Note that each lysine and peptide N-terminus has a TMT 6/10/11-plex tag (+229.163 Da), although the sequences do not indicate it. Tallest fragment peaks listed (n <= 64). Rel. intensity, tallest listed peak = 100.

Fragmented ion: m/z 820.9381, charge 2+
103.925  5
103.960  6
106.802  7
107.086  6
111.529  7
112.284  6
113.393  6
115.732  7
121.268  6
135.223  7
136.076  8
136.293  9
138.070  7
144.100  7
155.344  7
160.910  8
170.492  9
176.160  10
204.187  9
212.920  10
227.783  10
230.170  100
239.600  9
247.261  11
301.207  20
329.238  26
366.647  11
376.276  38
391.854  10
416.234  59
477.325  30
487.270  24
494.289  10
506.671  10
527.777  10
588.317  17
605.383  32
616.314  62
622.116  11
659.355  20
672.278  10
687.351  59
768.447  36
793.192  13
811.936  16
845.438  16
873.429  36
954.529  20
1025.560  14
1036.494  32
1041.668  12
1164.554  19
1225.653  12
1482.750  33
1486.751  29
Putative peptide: ADAEAWYQTK, probability 99%
Bonds covered: 9 of 9 | Observed mass: 1639.862 Da | Order taken from the database: none
Marked peaks: Y immonium at 136.076, intact tag at 230.170, b1 at 301.207, y1 at 376.276, b2 at 416.234, y2 at 477.325, b3 at 487.270, a4 at 588.317, y3 at 605.383, b4 at 616.314, a5 at 659.355, b5 at 687.351, y4 at 768.447, prec-H2O^2 at 811.936, a6 at 845.438, b6 at 873.429, y5 at 954.529, y6 at 1025.560, b7 at 1036.494, b8 at 1164.554, y8 at 1225.653

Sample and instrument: Material from Canis lupus familiaris was analysed. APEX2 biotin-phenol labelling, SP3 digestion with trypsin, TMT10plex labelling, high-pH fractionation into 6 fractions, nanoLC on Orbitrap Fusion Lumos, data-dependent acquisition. Sample details: strain: MDCK-II. The protease used was trypsin. The instrument was Orbitrap Fusion Lumos.